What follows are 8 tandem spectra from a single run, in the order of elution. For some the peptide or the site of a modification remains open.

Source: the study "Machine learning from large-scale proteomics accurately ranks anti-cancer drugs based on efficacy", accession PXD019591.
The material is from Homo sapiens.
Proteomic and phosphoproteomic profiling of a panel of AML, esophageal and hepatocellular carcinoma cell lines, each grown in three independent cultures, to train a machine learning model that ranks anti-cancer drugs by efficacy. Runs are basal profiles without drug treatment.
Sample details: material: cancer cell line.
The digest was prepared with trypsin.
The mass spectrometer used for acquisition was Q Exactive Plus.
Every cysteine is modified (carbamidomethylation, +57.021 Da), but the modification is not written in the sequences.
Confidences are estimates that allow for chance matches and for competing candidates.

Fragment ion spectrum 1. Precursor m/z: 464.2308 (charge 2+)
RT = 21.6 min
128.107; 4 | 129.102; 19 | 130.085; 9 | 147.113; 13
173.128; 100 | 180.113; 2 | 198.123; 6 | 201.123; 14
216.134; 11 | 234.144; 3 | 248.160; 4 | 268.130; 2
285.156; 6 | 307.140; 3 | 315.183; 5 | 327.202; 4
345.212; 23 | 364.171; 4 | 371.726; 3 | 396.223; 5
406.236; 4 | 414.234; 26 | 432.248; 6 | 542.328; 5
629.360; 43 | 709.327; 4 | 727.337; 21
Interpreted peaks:
y1 +K 147.113
y2 +T 248.160
y3 +P 345.212
y6 +SKS(+79.97) 727.337
y6^2+ 364.171
b2 +SL 201.123
y1-18 129.102
y1-17 130.085
y3-18 327.202
y4-98 414.234
y5-98 542.328
y6-98 629.360
y6-18 709.327
y6-98^2+ 315.183
y7-98^2+ 371.726
a2 173.128
int. SK-18 198.123
int. SK 216.134
Top hit: SLSKS(+79.97)PTK, highly likely or SLS(+79.97)KSPTK, less likely
Modifications: phosphorylation on S5; Explained intensity: 90%

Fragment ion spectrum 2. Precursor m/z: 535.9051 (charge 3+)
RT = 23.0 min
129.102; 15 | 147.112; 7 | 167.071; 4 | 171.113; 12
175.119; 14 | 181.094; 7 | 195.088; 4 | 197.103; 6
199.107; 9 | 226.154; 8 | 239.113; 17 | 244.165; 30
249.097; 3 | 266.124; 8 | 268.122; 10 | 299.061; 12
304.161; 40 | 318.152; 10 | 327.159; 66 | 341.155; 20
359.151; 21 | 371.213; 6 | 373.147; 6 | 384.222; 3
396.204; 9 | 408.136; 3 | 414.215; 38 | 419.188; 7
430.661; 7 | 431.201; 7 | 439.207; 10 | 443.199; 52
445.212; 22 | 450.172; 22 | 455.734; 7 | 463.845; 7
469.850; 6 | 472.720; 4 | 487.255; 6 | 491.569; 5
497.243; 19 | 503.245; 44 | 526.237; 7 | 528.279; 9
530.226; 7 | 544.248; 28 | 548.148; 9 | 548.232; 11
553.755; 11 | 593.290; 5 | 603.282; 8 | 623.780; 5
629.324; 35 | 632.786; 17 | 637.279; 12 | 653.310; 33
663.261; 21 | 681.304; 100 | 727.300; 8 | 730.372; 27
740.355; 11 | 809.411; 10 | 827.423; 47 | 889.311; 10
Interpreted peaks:
y1 +K 147.112
y2 +P 244.165
y7 727.300
b4 443.199
b5 +T 544.248
b6 +H 681.304
b6^2+ 341.155
y1-18 129.102
y2-18 226.154
y4-98 384.222
y6-98 528.279
y7-98 629.324
y8-98 730.372
y9-98 827.423
y9-98^2+ 414.215
b2-17 197.103
b5-18 526.237
b8-18^2+ 431.201
b11-18^2+ 553.755
b13-98^2+ 632.786
a6 653.310
parent-98^3+ 503.245
parent-17^3+ 530.226
int. PT-28 171.113
int. PT 199.107
int. TH 239.113
Top hit: GRNDTHPTTGSAS(+79.97)PK, more likely than not or GRNDTHPTTGS(+79.97)ASPK, less likely

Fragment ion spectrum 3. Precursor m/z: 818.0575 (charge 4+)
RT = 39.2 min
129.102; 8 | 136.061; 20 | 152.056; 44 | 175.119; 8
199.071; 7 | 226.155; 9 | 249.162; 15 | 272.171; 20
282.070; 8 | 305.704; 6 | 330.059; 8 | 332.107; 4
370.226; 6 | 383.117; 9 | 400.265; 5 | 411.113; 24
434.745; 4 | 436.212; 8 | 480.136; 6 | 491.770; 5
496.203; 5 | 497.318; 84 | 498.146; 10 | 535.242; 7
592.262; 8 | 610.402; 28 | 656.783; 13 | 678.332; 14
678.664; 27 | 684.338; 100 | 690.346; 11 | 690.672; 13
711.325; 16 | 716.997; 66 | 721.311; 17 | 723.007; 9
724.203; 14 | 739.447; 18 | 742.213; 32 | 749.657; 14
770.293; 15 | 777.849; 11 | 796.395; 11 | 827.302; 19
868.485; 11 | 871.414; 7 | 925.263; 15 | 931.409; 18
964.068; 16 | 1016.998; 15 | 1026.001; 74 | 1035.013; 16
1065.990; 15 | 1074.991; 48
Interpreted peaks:
y1 +R 175.119
y2 +P 272.171
y3 +K 400.265
y4 +P 497.318
y4^2+ 249.162
y5 +L 610.402
y5^2+ 305.704
y6 +E 739.447
y6^2+ 370.226
y7 +E 868.485
y7^2+ 434.745
y8^2+ +N 491.770
y18^3+ 749.657
y18-98^2+ 1074.991
int. DSE 332.107
Top hit: IS(+79.97)DSES(+79.97)EDPPRHQAS(+79.97)DS(+79.97)ENEELPKPR, less likely or IS(+79.97)DS(+79.97)ESEDPPRHQAS(+79.97)DS(+79.97)ENEELPKPR, less likely or ISDS(+79.97)ES(+79.97)EDPPRHQAS(+79.97)DS(+79.97)ENEELPKPR, less likely

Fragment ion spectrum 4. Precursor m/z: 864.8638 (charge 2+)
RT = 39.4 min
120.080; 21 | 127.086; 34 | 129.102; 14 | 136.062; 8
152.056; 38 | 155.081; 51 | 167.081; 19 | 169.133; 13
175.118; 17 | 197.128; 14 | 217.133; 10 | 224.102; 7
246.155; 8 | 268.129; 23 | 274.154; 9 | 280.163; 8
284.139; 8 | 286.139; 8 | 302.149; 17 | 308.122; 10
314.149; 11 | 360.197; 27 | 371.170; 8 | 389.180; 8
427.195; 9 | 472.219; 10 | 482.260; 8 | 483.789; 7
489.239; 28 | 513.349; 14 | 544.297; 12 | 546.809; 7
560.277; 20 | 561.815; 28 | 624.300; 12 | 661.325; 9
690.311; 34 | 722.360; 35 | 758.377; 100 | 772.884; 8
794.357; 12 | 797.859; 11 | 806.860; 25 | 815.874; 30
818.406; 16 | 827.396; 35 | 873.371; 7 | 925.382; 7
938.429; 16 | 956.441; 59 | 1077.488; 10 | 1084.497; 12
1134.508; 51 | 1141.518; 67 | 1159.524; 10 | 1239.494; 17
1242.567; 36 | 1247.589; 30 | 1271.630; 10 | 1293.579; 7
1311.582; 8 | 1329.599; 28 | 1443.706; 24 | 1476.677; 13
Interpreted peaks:
y1 +R 175.118
y2 +A 246.155
y3 +N 360.197
y4 +E 489.239
y5 +A 560.277
y6 +T 661.325
y7 +P 758.377
y8 +S(+79.97) 925.382
y11 +GQE 1239.494
b2 +GP 155.081
b3 +F 302.149
b4 +S 389.180
y8-98 827.396
y9-98 956.441
y10-98 1084.497
y11-98 1141.518
y12-98 1242.567
y13-98 1329.599
y14-98 1476.677
b3-18 284.139
b4-18 371.170
b5-18 472.219
b9-98 873.371
a2 127.086
a3 274.154
parent-98^2+ 815.874
F immonium 120.080
Top hit: GPFSTGQES(+79.97)PTAENAR, almost certain
Modifications: phosphorylation on S9; Explained intensity: 54%; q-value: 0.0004

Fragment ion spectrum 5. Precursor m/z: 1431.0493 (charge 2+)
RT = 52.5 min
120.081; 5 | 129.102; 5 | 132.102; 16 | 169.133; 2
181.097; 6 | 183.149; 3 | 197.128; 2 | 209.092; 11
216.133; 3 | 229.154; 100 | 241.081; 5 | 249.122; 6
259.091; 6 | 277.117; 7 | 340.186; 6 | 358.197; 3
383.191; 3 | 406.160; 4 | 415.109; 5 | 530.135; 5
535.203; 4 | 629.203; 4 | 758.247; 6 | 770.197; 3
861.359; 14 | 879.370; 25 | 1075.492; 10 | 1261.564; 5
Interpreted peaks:
y1 +I 132.102
y2 +P 229.154
y3 +E 358.197
b2 +FE 277.117
b3 +E 406.160
b4 +E 535.203
b7 +SKE 879.370
b9 +PV 1075.492
b11 +AD 1261.564
y3-18 340.186
b7-18 861.359
a2 249.122
int. PV-28 169.133
int. PV 197.128
int. SK 216.133
int. EE-18 241.081
int. EE 259.091
int. PVAD 383.191
F immonium 120.081
Top hit: FEEESKEPVADEEEEDS(+79.97)DDDVEPI, highly likely
Modifications: phosphorylation on S17; Explained intensity: 82%; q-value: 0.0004

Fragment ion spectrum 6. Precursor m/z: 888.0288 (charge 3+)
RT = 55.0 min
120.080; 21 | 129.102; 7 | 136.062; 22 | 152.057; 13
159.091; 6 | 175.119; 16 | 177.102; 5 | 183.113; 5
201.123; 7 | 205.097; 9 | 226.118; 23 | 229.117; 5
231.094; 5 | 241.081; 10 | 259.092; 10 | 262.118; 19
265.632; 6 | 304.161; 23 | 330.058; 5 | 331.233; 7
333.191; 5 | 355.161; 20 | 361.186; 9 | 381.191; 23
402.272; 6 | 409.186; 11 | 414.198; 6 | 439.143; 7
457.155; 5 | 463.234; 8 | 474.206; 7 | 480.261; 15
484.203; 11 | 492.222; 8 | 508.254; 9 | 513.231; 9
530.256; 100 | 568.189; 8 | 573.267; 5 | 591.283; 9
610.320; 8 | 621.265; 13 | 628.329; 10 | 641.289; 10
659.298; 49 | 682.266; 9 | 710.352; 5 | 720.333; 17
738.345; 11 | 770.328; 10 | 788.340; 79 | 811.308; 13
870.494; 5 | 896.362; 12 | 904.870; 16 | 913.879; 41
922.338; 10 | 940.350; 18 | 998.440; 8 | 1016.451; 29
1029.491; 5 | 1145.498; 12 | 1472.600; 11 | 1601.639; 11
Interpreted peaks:
y1 +R 175.119
y2 +E 304.161
y4 +PE 530.256
y4^2+ 265.632
y5 +E 659.298
y6 +E 788.340
y8 +EV 1016.451
y9 +E 1145.498
b2 +FG 205.097
b3 +G 262.118
b4 +F 409.186
b5 +V 508.254
b7 +TE 738.345
y4-17 513.231
y5-18 641.289
y6-18 770.328
y8-18 998.440
y12-98 1472.600
y13-98 1601.639
y15-98^2+ 913.879
b7-18 720.333
a2 177.102
a4 381.191
a5 480.261
a7 710.352
int. VT-18 183.113
int. VT 201.123
int. PQ 226.118
int. EV 229.117
int. EE-18 241.081
int. EE 259.092
int. EPQ 355.161
int. GGFV 361.186
int. EPQE 484.203
F immonium 120.080
Top hit: FGGFVTEPQEES(+79.97)EEEVEEPEER, almost certain
Modifications: phosphorylation on S12; Explained intensity: 72%; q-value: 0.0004

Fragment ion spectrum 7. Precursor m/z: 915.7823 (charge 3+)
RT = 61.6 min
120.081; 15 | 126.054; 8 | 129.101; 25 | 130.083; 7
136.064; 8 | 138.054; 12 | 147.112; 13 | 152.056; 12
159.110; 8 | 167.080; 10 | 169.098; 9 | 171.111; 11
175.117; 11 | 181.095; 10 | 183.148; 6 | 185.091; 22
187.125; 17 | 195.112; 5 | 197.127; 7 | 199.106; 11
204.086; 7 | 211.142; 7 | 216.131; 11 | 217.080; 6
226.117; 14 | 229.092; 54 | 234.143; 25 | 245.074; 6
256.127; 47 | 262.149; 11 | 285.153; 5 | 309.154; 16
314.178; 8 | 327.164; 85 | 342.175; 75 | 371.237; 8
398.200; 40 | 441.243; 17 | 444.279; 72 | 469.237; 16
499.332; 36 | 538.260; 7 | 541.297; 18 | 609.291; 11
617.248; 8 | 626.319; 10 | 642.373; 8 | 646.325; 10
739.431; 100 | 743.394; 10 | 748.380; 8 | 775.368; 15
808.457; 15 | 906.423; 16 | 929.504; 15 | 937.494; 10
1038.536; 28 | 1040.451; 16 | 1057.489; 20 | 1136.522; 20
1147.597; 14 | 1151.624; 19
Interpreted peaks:
y1 +K 147.112
y2 +S 234.143
y4 +PL 444.279
y6 +PT 642.373
y7 +P 739.431
y8 +S(+79.97) 906.423
y10 +TE 1136.522
b2 +NN 229.092
b3 +L 342.175
b4 +V 441.243
b6 +NA 626.319
b11 1057.489
y1-18 129.101
y1-17 130.083
y2-18 216.131
y8-98 808.457
y9-98 937.494
y10-98 1038.536
y11-98 1151.624
b5-17 538.260
b6-17 609.291
b11-17 1040.451
a3 314.178
int. PT-28 171.111
int. PT-18 181.095
int. PL-28 183.148
int. PP 195.112
int. PT 199.106
int. PL 211.142
int. DT 217.080
int. GAP 226.117
int. VNA 285.153
int. PTQ-18 309.154
int. PTQ 327.164
int. APTQ 398.200
Top hit: NNLVNASDTGAPTQLLTES(+79.97)PPTPLSK, almost certain
Modifications: phosphorylation on S19; Explained intensity: 69%; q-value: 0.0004

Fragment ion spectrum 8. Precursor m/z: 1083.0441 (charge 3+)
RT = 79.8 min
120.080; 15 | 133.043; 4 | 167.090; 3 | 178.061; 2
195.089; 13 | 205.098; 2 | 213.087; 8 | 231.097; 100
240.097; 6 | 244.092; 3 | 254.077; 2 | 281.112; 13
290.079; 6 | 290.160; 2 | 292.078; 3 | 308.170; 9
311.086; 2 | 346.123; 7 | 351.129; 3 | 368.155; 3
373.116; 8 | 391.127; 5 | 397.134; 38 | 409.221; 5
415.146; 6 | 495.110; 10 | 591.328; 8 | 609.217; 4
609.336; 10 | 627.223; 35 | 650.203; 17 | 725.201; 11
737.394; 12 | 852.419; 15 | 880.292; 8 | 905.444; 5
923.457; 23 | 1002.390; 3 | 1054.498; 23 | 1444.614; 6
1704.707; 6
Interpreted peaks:
y2 +PD 231.097
y3 +D 346.123
y6 +PDS(+79.97) 725.201
b2 +GH 195.089
b3 +L 308.170
b4 +T 409.221
b6 +SL 609.336
b7 +Q 737.394
b8 +D 852.419
b9 +A 923.457
b10 +M 1054.498
b13 +CET 1444.614
b15 +ME 1704.707
y2-18 213.087
y4-98 415.146
y4-18 495.110
y6-98 627.223
b3-18 290.160
b6-18 591.328
b9-18 905.444
a2 167.090
int. QD 244.092
int. CE 290.079
int. MC 292.078
int. CET-18 373.116
int. CET 391.127
C(cam) immonium 133.043
Top hit: GHLTSLQDAMCETMEQQLS(+79.97)S(+79.97)DPDS(+79.97)DPD, highly likely
Modifications: phosphorylation on S19, phosphorylation on S20 and phosphorylation on S24; Explained intensity: 74%; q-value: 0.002